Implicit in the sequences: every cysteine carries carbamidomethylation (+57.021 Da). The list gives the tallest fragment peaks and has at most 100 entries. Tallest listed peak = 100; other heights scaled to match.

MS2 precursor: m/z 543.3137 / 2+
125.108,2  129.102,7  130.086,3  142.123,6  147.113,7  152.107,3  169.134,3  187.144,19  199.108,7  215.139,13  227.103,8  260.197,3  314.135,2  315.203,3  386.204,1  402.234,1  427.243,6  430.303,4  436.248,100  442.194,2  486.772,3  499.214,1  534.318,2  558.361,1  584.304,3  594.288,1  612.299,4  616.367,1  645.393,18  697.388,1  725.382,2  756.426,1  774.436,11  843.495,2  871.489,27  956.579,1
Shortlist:
  LTPESQGLLK - 0.99
PTMs: none
Chemical formula: C48H84N12O16
Calculated mass: 1084.6128 Da
Neutral mass: 1084.613 Da
Residues the ladder does not order: G7-L8
Annotated peaks: {"y1-H2O": 129.102, "y1-NH3": 130.086, "y1": 147.113, "a2": 187.144, "internal TP": 199.108, "b2": 215.139, "internal PE": 227.103, "y2": 260.197, "internal PES": 314.135, "internal SQGL": 386.204, "y8-H2O++": 427.243, "y4": 430.303, "y8++": 436.248, "internal PESQ": 442.194, "y9++": 486.772, "internal PESQG": 499.214, "y5": 558.361, "internal PESQGL": 612.299, "y6": 645.393, "y7-H2O": 756.426, "y7": 774.436, "y8": 871.489}
Another precursor seems to contribute: KLNLTLSPAK (2+), giving y3 315.203, y4 402.234, y6 616.367, y8 843.495, y9 956.579

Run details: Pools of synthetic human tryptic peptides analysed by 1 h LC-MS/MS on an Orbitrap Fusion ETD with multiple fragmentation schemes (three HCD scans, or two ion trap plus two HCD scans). The sample: run type: standard. Fragmentation was done with HCD. These are synthetic peptides, not a digest.